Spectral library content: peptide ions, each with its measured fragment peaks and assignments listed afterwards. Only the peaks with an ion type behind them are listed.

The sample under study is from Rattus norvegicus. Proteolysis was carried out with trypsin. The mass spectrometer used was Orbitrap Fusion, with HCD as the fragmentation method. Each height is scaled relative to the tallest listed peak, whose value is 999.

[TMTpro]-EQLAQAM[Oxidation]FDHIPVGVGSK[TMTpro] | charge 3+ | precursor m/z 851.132
    (120.081) 65 "Imm-F"
    (200.103) 75 "int. AQ"
    (225.098) 218 "int. DH-CO"
    (253.093) 100 "int. DH"
    (254.150) 80 "int. PVG"
    (305.214) 110 "intact tag"
    (400.161) 79 "int. FDH"
    (410.137) 65 "int. M[Oxidation]FD"
    (434.257) 237 "b1+"
    (451.320) 293 "y1+"
    (538.352) 177 "y2+"
    (562.315) 399 "b2+"
    (595.373) 584 "y3+"
    (647.405) 93 "a3+"
    (675.399) 558 "b3+"
    (694.442) 136 "y4+"
    (746.365) 155 "b10++"
    (746.436) 573 "b4+"
    (751.463) 468 "y5+"
    (874.495) 516 "b5+"
    (929.573) 107 "y7-H2O+"
    (945.532) 402 "b6+"
    (947.584) 999 "y7+"
    (1028.569) 174 "b7-CH4SO+"
    (1092.567) 114 "b7+"
    (1175.637) 68 "b8-CH4SO+"
    (1290.663) 371 "b9-CH4SO+"
    (1354.662) 217 "b9+"
Probability: 0.99

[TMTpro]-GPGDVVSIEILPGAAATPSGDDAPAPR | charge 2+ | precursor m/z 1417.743
    (158.092) 42 "y1-NH3+"
    (175.119) 46 "y1+"
    (255.145) 168 "y2-NH3+"
    (270.108) 52 "int. PGD"
    (272.172) 83 "y2+"
    (305.214) 110 "intact tag"
    (362.236) 170 "b1+"
    (440.262) 112 "y4+"
    (511.299) 999 "y5+"
    (626.326) 163 "y6+"
    (631.338) 570 "b4+"
    (702.413) 38 "a5+"
    (730.405) 303 "b5+"
    (829.473) 204 "b6+"
    (898.496) 154 "b7-H2O+"
    (916.504) 101 "b7+"
    (982.458) 79 "y10+"
    (1011.579) 85 "b8-H2O+"
    (1158.634) 174 "b9+"
    (1225.579) 37 "y13+"
    (1271.712) 88 "b10+"
    (1450.690) 238 "y16+"
    (1676.853) 57 "y18+"
    (2204.159) 47 "y23+"
Probability: 0.99

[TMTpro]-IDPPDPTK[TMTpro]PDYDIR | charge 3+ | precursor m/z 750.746
    (158.092) 29 "y1-NH3+"
    (175.119) 233 "y1+"
    (213.087) 37 "int. DP"
    (271.176) 57 "y2-NH3+"
    (288.203) 999 "y2+"
    (305.214) 128 "intact tag"
    (310.139) 64 "int. DPP"
    (390.303) 94 "a1+"
    (418.298) 159 "b1+"
    (491.177) 28 "int. PDYD"
    (533.325) 720 "b2+"
    (566.293) 139 "y4+"
    (631.409) 47 "int. PTK[TMTpro]"
    (704.891) 193 "y9++"
    (778.373) 78 "y6+"
    (842.457) 50 "b5+"
    (843.493) 49 "int. PDPTK[TMTpro]"
    (859.457) 47 "y12++"
    (940.543) 28 "int. PPDPTK[TMTpro]"
    (1408.774) 52 "y9+"
Probability: 0.99

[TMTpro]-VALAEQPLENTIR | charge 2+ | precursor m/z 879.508
    (175.119) 471 "y1+"
    (183.149) 181 "int. PL-CO"
    (211.144) 137 "int. PL"
    (288.203) 191 "y2+"
    (305.214) 515 "intact tag"
    (340.186) 161 "int. PLE"
    (376.288) 628 "a1+"
    (404.283) 999 "b1+"
    (475.320) 822 "b2+"
    (486.267) 138 "y4-NH3+"
    (503.293) 400 "y4+"
    (588.402) 395 "b3+"
    (659.440) 196 "b4+"
    (788.483) 146 "b5+"
    (842.473) 294 "y7+"
    (916.540) 192 "b6+"
    (953.503) 158 "y8-NH3+"
    (970.532) 269 "y8+"
    (1099.572) 182 "y9+"
    (1170.612) 335 "y10+"
    (1283.690) 109 "y11+"
    (1284.697) 121 "y11+ isotope"
    (1354.733) 430 "y12+"
Probability: 0.99

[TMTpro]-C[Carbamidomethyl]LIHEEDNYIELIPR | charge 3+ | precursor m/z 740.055
    (136.076) 127 "Imm-Y"
    (158.092) 82 "y1-NH3+"
    (175.119) 328 "y1+"
    (243.134) 78 "int. IE"
    (249.098) 108 "int. HE-H2O"
    (255.145) 340 "y2-NH3+"
    (267.108) 125 "int. HE"
    (272.171) 410 "y2+"
    (305.214) 165 "intact tag"
    (356.218) 87 "int. IEL"
    (385.256) 89 "y3+"
    (414.739) 286 "b4++"
    (437.250) 85 "a1+"
    (465.245) 794 "b1+"
    (479.260) 198 "b5++"
    (498.339) 398 "y4+"
    (550.334) 234 "a2+"
    (578.329) 994 "b2+"
    (601.294) 135 "b7++"
    (627.383) 254 "y5+"
    (658.317) 247 "b8++"
    (663.419) 189 "a3+"
    (691.413) 999 "b3+"
    (903.528) 109 "y7+"
    (1017.571) 206 "y8+"
    (1132.598) 142 "y9+"
    (1261.643) 173 "y10+"
    (1390.680) 154 "y11+"
    (1527.740) 144 "y12+"
Probability: 0.99